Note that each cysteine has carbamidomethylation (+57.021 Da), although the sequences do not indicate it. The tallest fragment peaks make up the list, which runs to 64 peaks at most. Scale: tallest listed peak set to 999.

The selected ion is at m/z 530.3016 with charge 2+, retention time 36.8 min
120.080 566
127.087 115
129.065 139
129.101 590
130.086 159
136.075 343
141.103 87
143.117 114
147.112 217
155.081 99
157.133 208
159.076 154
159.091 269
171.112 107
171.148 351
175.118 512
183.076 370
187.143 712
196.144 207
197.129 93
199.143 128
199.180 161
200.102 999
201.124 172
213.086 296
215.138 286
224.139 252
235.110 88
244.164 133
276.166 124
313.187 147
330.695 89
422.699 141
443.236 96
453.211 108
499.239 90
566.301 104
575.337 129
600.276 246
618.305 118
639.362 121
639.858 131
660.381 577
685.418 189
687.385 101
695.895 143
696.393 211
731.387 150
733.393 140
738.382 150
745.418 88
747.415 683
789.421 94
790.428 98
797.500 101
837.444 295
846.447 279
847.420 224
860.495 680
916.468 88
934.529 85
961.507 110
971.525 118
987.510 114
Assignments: b2 = 200.102, y6 = 747.415, y7 = 860.495, y5 = 660.381, F immonium = 120.080, y1 = 175.118, b2-NH3 = 183.076, b3 = 313.187, y8-NH3 = 971.525, y5^2 = 330.695
Likeliest peptide: AQISPLFQR - good, 95%
Chemical formula: C48H78N14O13; Theoretical neutral mass: 1058.5873 Da; Precursor error: +1.3 ppm; Explained intensity: 33%; Bond coverage: 4 of 8; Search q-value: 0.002; From protein: Activating signal cointegrator 1 complex subunit 3 (CELE_Y54E2A.4, Q9XWI1); Order taken from the database: A1-Q2, P5-Q8

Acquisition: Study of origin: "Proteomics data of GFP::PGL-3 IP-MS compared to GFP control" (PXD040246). Organism: Caenorhabditis elegans. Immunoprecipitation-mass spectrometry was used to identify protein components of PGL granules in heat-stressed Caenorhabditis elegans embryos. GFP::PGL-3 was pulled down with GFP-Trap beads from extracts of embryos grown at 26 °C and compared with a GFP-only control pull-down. The sample: material: embryos; treatment: heat stress (26 °C); extract: GFP-Trap immunoprecipitation. Proteolytic enzyme: trypsin. Instrument: Orbitrap Exploris 480; fragmentation: HCD.